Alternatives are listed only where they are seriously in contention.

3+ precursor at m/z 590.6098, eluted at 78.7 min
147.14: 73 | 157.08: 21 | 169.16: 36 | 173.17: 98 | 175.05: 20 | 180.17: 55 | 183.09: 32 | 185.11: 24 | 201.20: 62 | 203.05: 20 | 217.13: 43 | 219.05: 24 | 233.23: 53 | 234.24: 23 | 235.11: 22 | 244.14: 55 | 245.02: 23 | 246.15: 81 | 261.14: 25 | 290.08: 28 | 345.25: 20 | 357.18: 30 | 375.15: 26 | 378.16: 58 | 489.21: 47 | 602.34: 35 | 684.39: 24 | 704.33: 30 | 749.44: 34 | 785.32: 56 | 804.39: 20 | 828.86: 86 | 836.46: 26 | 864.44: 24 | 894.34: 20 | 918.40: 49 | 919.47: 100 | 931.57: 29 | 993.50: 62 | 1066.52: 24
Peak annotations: y1 (147.14); y2 (246.15); y4 (489.21); y5 (602.34); y6 (749.44); y7 (864.44); y8 (993.50); y11^2+ (684.39); y13^2+ (785.32); y14^2+ (828.86); b2 (201.20); b2-H2O (183.09); a2 (173.17); y3 or a4 (375.15)
Suggested sequence: LSSDMDKEDFLNEVK
Est. probability: 0.99
Mods: none
Error: -6.4 ppm
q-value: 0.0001
Protein's organism: Prymnesium parvum
Observed mass: 1768.808 Da
Order taken from the database: S3-D4, M5-K7, N12-E13

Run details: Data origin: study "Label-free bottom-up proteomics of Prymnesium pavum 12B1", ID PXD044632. Sample organism: Prymnesium parvum. Experimental condition: strain: 12B1; material: lyophilized cell pellet; extract: tryptic peptides (urea/SDS lysate). Proteins were proteolysed with trypsin. Instrument used: Orbitrap Fusion. Fragmentation used: HCD. Fragment tolerance: 0.5 m/z.